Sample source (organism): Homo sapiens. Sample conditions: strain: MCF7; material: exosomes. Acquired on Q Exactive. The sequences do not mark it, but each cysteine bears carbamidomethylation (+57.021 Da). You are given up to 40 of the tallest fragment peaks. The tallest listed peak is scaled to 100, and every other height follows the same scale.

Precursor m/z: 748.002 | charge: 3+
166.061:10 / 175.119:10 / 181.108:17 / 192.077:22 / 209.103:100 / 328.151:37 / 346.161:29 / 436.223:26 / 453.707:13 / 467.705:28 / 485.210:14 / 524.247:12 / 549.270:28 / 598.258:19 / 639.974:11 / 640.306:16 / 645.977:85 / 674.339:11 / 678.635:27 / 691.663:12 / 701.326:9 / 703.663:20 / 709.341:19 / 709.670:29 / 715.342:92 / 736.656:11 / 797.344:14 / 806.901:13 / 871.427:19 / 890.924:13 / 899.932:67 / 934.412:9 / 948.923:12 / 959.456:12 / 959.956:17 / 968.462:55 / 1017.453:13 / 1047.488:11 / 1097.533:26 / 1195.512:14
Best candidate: unidentified
Measured neutral mass: 2240.984 Da